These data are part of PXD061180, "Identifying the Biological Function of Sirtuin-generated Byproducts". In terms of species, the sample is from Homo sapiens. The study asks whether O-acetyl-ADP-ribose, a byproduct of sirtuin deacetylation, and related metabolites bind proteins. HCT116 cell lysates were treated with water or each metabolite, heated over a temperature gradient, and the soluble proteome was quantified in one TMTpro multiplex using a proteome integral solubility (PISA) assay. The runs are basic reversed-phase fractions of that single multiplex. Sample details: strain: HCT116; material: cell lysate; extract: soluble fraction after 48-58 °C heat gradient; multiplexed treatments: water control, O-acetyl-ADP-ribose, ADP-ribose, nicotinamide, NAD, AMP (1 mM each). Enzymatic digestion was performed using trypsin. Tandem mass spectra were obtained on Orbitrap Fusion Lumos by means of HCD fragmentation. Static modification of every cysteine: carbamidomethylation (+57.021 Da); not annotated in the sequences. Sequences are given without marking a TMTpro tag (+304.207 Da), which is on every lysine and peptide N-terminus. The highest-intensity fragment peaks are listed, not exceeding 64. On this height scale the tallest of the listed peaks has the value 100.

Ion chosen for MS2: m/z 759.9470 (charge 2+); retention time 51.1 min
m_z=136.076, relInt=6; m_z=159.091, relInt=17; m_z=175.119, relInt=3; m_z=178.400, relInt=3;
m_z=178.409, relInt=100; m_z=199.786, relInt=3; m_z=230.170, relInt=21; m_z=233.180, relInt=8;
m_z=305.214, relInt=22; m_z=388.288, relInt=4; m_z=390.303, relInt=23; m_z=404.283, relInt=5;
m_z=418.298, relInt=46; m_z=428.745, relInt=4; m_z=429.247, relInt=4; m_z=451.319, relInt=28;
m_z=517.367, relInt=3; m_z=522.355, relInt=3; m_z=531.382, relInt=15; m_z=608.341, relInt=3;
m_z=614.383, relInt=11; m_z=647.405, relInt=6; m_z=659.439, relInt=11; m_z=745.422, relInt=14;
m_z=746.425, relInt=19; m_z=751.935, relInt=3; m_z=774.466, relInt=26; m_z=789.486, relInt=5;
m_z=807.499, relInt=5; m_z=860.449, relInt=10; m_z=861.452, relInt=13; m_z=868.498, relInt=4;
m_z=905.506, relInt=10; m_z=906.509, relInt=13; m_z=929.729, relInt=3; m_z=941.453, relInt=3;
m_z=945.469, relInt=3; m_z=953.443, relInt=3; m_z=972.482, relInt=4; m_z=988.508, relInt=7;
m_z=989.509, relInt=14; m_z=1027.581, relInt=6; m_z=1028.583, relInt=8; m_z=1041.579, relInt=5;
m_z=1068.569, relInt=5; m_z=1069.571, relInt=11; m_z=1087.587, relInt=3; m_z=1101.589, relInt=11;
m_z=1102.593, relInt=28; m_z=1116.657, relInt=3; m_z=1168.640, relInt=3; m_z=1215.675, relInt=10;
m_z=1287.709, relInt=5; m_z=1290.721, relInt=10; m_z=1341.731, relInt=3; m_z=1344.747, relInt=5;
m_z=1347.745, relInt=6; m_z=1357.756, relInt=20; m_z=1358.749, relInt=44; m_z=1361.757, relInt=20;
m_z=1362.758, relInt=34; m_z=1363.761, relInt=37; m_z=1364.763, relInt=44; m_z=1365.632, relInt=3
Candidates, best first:
1) ILQDMYK, probability 99%
Modified residues: only the fixed ones; Chemical formula: C57[13C]14H117N11[15N]4O18S; Precursor mass error: +1.4 ppm; Share of listed intensity explained: 30%; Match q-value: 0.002; From protein: THUMP domain-containing protein 1 (THUMPD1, Q9NXG2); Position in protein: 144-150; Observed mass: 1517.879 Da; Peptide ends: one end was not made by the enzyme
Labelled peaks:
| m/z | ion |
|---|---|
| 418.298 | b1 |
| 451.319 | y1 |
| 774.466 | b4 |
| 390.303 | a1 |
| 305.214 | whole tag |
| 531.382 | b2 |
| 745.422 | y3 |
| 659.439 | b3 |
| 1101.589 | y6 |
| 614.383 | y2 |
| 860.449 | y4 |
| 905.506 | b5 |
| 988.508 | y5 |
| 136.076 | imm. Y |
| 1068.569 | b6 |